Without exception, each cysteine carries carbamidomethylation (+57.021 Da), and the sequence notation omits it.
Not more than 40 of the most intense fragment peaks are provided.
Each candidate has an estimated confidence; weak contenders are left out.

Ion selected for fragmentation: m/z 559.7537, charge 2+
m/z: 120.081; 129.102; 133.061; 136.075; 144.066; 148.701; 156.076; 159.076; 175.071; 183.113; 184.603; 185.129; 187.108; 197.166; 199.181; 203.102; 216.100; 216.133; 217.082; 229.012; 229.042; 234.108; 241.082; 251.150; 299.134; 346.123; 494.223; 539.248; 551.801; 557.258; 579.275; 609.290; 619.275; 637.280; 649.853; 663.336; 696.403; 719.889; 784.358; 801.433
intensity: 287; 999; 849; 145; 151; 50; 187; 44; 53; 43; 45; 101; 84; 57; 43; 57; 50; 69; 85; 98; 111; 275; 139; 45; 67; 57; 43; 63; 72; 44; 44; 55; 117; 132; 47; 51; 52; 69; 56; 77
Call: [Acetyl]-TDSKYFTTN
How sure: 90%
Modifications: acetylation on the N-terminus
Calculated monoisotopic mass: 1117.4928 Da
Precursor error: +0.1 ppm
Source protein: AP-2 complex subunit beta (AP2B1, P63010)
Residues: 2-10
Neutral mass: 1117.493 Da
Identified fragments: 133.061 -> y1, 120.081 -> Imm-F, 234.108 -> y2, 144.066 -> b1, 136.075 -> Imm-Y, 241.082 -> b2-H2O, 637.280 -> b5, 619.275 -> b5-H2O, 217.082 -> y2-NH3, 216.133 -> int. SK, 203.102 -> int. TT, 346.123 -> b3, 784.358 -> b6, 609.290 -> a5, 216.100 -> y2-H2O, 494.223 -> int. DSKY

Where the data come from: Species sampled: Homo sapiens. The digestion used Lys-N. Fragmentation was carried out by HCD, with Orbitrap Eclipse as the instrument.